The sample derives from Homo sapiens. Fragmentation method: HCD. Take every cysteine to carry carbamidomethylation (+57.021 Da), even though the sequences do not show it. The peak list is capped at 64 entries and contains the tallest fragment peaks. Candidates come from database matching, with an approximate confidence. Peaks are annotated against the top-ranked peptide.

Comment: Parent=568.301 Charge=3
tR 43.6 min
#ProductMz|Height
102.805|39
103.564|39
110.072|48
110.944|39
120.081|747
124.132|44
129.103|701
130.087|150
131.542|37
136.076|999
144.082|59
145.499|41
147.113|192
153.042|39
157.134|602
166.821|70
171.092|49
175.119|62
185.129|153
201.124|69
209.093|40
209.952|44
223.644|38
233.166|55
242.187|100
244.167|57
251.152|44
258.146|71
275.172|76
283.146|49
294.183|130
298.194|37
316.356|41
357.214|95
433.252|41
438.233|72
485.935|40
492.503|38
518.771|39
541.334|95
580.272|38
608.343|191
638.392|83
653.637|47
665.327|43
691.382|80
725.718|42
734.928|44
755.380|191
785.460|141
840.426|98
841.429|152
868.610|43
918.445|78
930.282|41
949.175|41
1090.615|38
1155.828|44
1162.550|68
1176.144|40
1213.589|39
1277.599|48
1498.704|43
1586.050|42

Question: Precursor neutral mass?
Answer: 1701.881 Da, the result of (m/z minus 1.00728) times 3.

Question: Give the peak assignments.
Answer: 147.113 (y1) | 275.172 (y2) | 438.233 (y3) | 608.343 (y5) | 755.380 (y6) | 918.445 (y7) | 1162.550 (y9) | 1277.599 (y10) | 185.129 (b2) | 541.334 (b5) | 638.392 (b6) | 785.460 (b7) | 129.103 (y1-H2O) | 130.087 (y1-NH3) | 258.146 (y2-NH3) | 691.382 (y6-CH4SO) | 1213.589 (y10-CH4SO) | 157.134 (a2) | 242.187 (internal LK) | 357.214 (internal LKD) | 120.081 (imm F) | 136.076 (imm Y)

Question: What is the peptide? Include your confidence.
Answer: ALLKDPFYM(+15.99)GLYQK
Estimated confidence: 99%

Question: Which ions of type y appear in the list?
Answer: y1, y2, y3, y5, y6, y7, y9 and y10.

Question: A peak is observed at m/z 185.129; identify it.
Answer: Assignment for m/z 185.129: b2, i.e. the first 2 residues (AL), charge 1+.